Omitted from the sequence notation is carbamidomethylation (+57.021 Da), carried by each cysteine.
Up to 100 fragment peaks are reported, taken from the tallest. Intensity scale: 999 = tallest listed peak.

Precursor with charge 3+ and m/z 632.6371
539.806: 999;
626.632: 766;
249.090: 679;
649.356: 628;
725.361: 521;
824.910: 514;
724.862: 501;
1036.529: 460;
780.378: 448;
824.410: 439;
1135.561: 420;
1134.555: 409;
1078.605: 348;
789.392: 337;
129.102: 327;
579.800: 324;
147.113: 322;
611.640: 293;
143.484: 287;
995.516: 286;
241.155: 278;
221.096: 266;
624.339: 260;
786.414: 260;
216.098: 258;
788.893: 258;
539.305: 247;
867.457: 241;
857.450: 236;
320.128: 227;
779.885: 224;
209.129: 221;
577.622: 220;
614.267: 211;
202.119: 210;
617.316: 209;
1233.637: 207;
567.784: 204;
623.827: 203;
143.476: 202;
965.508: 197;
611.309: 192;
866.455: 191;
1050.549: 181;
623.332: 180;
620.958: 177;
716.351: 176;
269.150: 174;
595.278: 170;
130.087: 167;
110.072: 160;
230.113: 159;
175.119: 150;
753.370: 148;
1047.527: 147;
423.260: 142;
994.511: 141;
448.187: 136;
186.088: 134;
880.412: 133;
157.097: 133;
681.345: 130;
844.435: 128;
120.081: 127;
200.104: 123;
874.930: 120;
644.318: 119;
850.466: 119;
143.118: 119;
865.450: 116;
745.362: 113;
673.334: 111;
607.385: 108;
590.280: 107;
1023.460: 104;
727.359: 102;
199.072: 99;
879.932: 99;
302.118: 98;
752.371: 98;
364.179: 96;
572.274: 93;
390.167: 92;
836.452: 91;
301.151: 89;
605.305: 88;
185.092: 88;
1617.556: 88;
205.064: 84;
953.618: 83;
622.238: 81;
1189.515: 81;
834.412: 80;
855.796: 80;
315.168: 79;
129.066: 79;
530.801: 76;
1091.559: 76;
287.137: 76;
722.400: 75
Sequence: M(+15.99)TAQSQVSW(+3.99)AHPEYIK (0.90)
Modified residues: oxidation on M1 and oxidation to kynurenine on W9
Molecular formula: C83H126N22O27S
Precursor error: +0.6 ppm
Intensity explained: 48%
Source protein: Zinc finger protein sdc-3 (sdc-3, P34706)
Location: 1964-1979
Organism: Caenorhabditis elegans
Residues whose order the peaks leave open: P12-E13, Y14-I15
Ion assignments:
- 147.113: y1
- 423.260: y3
- 649.356: y5
- 786.414: y6
- 857.450: y7
- 1047.527: y8
- 1134.555: y9
- 567.784: y9^2+
- 1233.637: y10
- 617.316: y10^2+
- 681.345: y11^2+
- 724.862: y12^2+
- 788.893: y13^2+
- 824.410: y14^2+
- 874.930: y15^2+
- 249.090: b2
- 320.128: b3
- 448.187: b4
- 129.102: y1-18
- 130.087: y1-17
- 716.351: y12-17^2+
- 779.885: y13-18^2+
- 780.378: y13-17^2+
- 185.092: b2-64
- 302.118: b3-18
- 221.096: a2
- 626.632: precursor-18^3+
- 287.137: AQS internal
- 301.151: TAQ internal
- 315.168: SQV internal
- 390.167: PEY internal
- 110.072: imm(H)
- 725.361: y12^2+ 13C
- 789.392: y13^2+ 13C
- 824.910: y14^2+ 13C
- 1135.561: y9 13C

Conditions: Taxonomy: Caenorhabditis elegans. Recombinant proteins cross-linked with 0.5 mM BS3, cross-linked bands excised from SDS-PAGE, in-gel trypsin digest; Vanquish Neo with 50 cm µPAC Neo column, 60 min gradient; Orbitrap Ascend DDA, stepped HCD. Sample conditions: treatment: BS3 cross-linking; dose: 0.5 mM BS3; extract: in-gel trypsin digest of cross-linked bands. For digestion, trypsin was used. Measurements were performed with Orbitrap Ascend as the instrument.